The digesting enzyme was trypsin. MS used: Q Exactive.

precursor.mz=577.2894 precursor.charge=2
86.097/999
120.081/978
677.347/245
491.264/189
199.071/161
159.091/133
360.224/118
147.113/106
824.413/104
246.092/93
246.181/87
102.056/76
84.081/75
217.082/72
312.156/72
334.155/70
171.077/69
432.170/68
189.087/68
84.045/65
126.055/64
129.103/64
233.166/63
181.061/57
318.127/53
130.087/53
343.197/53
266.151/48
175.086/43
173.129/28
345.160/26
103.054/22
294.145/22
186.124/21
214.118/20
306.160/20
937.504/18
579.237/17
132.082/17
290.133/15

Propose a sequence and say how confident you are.
ESLFWMNVK
Probability correct: 0.99
Competing matches: none found

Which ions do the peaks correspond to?
imm L/I = 86.097; imm F = 120.081; y5+ = 677.347; y4+ = 491.264; b2-H2O+ = 199.071; imm W = 159.091; y3+ = 360.224; y1+ = 147.113; y6+ = 824.413; MN internal = 246.092; y2+ = 246.181; a1+ = 102.056; imm K-NH3 = 84.081; b2+ = 217.082; b3-H2O+ = 312.156; FW internal = 334.155; WMN internal = 432.170; a2+ = 189.087; imm E-H2O = 84.045; y1-H2O+ = 129.103; WM internal = 318.127; y1-NH3+ = 130.087; y3-NH3+ = 343.197; MNV internal = 345.160; NV-CO internal = 186.124; NV internal = 214.118; FW-CO internal = 306.160; y7+ = 937.504; FWMN internal = 579.237; WM-CO internal = 290.133

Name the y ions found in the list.
y1, y2, y3, y4, y5, y6 and y7.

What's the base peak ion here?
The ion observed at m/z 86.097 is imm L/I. It represents the immonium ion of leucine or isoleucine.